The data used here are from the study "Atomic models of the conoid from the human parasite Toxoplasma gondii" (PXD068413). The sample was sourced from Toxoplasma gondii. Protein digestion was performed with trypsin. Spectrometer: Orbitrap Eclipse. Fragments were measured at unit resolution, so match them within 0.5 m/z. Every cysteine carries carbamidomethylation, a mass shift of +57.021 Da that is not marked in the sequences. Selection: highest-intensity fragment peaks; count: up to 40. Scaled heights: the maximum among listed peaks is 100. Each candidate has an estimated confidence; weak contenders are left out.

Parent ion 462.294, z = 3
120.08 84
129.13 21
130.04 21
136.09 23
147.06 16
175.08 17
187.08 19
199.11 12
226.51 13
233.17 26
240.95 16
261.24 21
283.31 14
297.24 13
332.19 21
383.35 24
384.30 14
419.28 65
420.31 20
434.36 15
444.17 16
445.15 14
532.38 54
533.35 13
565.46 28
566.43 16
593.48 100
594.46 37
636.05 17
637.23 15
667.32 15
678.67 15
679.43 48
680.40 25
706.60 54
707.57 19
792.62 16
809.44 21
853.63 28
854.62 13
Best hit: LRLPILFISGQK 0.99
Modified residues: none
Monoisotopic mass: 1383.8602 Da
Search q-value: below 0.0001
Protein's organism: Toxoplasma gondii
Labelled peaks: y1 at 147.06, y3 at 332.19, y4 at 419.28, y5 at 532.38, y6 at 679.43, y7 at 792.62, b3 at 383.35, b4++ at 240.95, b5 at 593.48, b5++ at 297.24, b6 at 706.60, b7 at 853.63, y1-H2O at 129.13, a5 at 565.46, F immonium at 120.08, y4 13C at 420.31, y5 13C at 533.35, b5 13C at 594.46, y6 13C at 680.40, b6 13C at 707.57, b7 13C at 854.62